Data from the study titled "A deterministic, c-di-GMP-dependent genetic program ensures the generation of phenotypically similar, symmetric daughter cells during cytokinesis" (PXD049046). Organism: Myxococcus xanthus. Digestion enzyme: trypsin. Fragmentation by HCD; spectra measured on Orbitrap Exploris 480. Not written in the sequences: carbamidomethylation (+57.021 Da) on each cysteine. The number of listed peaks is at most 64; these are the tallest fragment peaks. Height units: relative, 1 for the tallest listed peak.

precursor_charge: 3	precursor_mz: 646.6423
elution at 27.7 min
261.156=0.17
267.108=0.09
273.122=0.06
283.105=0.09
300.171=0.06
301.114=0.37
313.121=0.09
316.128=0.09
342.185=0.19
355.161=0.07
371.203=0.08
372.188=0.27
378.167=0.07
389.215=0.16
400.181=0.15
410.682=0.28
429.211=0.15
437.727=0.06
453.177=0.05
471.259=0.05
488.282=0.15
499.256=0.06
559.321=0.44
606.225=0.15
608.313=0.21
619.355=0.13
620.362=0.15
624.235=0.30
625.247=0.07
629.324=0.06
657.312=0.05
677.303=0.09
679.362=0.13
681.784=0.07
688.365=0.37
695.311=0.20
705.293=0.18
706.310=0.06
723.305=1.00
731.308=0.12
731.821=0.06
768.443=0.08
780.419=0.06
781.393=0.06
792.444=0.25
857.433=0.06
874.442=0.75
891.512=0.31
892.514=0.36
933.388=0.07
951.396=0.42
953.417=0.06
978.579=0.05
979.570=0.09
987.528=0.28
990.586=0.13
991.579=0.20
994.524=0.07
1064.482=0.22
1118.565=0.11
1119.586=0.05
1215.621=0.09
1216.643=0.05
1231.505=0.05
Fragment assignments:
261.156	y2 +NK
389.215	y3 +Q
488.282	y4 +V
559.321	y5 +A
688.365	y6 +E
874.442	y7 +W
437.727	y7++
987.528	y8 +I
1118.565	y9 +M
1215.621	y10 +P
608.313	y10++
267.108	b2 +EH
453.177	b4 +GE
624.235	b7 +GGG
723.305	b8 +V
410.682	b9++ +P
951.396	b10 +M
1064.482	b11 +I
371.203	y3-H2O
372.188	y3-NH3
471.259	y4-NH3
429.211	y7-NH3++
606.225	b7-H2O
705.293	b8-H2O
933.388	b10-H2O
695.311	a8
300.171	int IW
301.114	int GEGG
316.128	int WE
342.185	int PMI
Top hit: EHGEGGGVPMIWEAVQNK
Confidence: very high
PTMs: none; Precursor mass error: -2.6 ppm; Matched intensity: 67%; Bonds covered: 12 of 17; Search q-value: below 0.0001; Protein: Aspartate--tRNA(Asp/Asn) ligase (aspS, A0A7Y4MUL5); Location: 312-329; Taxon: Myxococcus xanthus; Order not fixed by the main ion series: E1-H2, G3-E4, N17-K18